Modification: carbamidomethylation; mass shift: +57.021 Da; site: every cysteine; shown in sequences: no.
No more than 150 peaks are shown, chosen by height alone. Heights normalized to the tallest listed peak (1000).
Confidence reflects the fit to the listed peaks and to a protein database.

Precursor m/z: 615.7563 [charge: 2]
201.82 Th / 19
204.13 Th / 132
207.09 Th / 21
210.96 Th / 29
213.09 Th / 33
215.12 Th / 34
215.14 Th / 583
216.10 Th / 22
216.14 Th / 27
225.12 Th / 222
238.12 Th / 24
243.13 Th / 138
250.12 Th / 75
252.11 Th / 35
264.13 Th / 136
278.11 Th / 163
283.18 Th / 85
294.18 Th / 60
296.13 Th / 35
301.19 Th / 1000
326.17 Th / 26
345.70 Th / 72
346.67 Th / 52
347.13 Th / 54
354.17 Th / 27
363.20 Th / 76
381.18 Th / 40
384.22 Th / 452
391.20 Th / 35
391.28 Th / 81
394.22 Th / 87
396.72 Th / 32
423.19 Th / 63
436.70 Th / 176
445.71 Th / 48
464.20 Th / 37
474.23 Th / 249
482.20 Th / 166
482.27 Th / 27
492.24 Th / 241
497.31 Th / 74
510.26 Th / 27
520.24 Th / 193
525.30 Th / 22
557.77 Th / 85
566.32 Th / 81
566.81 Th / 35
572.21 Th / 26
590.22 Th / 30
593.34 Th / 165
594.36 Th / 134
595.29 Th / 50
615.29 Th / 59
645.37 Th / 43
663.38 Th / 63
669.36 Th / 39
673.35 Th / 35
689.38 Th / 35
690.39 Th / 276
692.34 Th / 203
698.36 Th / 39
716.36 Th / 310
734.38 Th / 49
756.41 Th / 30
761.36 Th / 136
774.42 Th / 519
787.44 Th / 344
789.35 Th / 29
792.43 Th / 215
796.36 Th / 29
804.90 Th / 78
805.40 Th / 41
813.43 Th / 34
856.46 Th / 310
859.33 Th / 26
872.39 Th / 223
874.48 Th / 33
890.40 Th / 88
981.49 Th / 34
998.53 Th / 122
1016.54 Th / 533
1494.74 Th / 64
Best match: ELES(+79.97)PLT(+79.97)PGK (prob. 0.99)
PTMs: phosphorylation on S4 and phosphorylation on T7
Theoretical neutral mass: 1229.4982 Da
Precursor mass error: -0.1 ppm
Bond coverage: 7 of 9
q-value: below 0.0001
Source protein: Zinc finger protein 609 (ZNF609, O15014)
Location: 740-749
Taxon: Homo sapiens
Neutral mass: 1229.498 Da
Labelled peaks: y2 (204.13) | a2 (215.14) | a2 isotope (216.14) | b2-H2O (225.12) | b2 (243.13) | y3-H2O (283.18) | y3 (301.19) | y6++ (346.67) | b3-H2O (354.17) | y7-H3PO4++ (381.18) | y4-H3PO4 (384.22) | y8-H3PO4++ (445.71) | y4 (482.20) | y5-H3PO4 (497.31) | y6-H3PO4 (594.36) | y5 (595.29) | y6 (692.34) | y7-H3PO4 (761.36) | y7 (859.33) | y8-H3PO4 (890.40)

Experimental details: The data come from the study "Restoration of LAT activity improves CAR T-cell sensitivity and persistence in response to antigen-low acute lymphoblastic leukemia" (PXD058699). This one is from Homo sapiens. The digest was prepared with trypsin. The instrument in this experiment was Q Exactive HF-X. These are deconvoluted peaks, so an ion of higher charge, the precursor included, can appear at its 1+ m/z.